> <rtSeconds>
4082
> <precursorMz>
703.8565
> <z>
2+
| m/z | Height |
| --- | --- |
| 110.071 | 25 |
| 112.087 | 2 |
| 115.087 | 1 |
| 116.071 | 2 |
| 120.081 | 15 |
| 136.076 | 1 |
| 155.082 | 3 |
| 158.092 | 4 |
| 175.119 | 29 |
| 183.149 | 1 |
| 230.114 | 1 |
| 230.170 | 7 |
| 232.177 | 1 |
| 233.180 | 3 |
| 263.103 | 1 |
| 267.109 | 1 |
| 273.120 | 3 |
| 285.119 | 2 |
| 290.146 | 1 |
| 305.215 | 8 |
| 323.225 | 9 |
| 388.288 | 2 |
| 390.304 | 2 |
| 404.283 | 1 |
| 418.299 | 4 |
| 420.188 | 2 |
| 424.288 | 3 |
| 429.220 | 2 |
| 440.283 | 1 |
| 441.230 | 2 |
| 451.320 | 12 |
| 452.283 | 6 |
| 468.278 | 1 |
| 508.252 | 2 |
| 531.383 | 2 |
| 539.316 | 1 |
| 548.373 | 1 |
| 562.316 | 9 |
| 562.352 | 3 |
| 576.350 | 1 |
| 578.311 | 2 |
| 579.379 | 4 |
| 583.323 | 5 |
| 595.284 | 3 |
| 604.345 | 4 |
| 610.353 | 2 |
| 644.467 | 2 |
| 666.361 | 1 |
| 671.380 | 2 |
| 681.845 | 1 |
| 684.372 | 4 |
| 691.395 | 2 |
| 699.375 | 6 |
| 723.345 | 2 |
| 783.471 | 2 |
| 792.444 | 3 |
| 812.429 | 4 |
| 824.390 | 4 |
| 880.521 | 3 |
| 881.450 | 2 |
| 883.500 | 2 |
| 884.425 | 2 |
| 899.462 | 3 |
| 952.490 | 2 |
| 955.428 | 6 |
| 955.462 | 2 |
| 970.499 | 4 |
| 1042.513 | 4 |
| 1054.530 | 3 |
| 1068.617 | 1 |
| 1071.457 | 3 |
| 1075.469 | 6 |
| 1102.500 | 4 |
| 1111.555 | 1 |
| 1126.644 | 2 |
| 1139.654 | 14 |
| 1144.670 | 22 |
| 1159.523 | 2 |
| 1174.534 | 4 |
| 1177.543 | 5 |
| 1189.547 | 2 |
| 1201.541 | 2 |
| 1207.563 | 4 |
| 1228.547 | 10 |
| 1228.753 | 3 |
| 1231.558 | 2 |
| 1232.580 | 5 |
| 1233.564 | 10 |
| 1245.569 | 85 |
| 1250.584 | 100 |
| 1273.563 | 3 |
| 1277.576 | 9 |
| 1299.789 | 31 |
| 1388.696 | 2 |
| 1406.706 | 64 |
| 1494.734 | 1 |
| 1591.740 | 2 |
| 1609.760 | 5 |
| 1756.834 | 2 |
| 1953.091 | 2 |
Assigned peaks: 175.119 = y1 +R, 290.146 = y2 +D, 508.252 = y4 +AF, 595.284 = y5 +S, 723.345 = y6 +Q, 824.390 = y7 +T, 955.428 = y8 +M, 452.283 = b1 +(tmtpro)-F, 583.323 = b2 +M, 684.372 = b3 +T, 812.429 = b4 +Q, 899.462 = b5 +S, 970.499 = b6 +A, 158.092 = y1-NH3, 273.120 = y2-NH3, 420.188 = y3-NH3, 666.361 = b3-H2O, 881.450 = b5-H2O, 952.490 = b6-H2O, 424.288 = a1, 1406.706 = precursor, 112.087 = imm. R-NH3, 120.081 = imm. F, 305.215 = cleaved tag
Interpretation: (tmtpro)-FMTQSAFDR
Certainty: 0.99
Modifications: a TMTpro tag on the N-terminus | Precursor error: -0.0 ppm | Share of listed intensity explained: 27% | Cleavages seen: 8 of 8 | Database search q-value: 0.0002 | From protein: Protein TANC1 (Tanc1, Q6F6B3) | Residues: 735-743 | Organism: Rattus norvegicus | Stretches of unproven order: none

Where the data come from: Sample organism: Rattus norvegicus. Sample conditions: material: hippocampus; time: young adult (8 weeks old at start); tmt mix: ethanol gavage and water gavage rats; fraction: 9. The peptides result from digestion with trypsin. Source instrument: Q Exactive HF.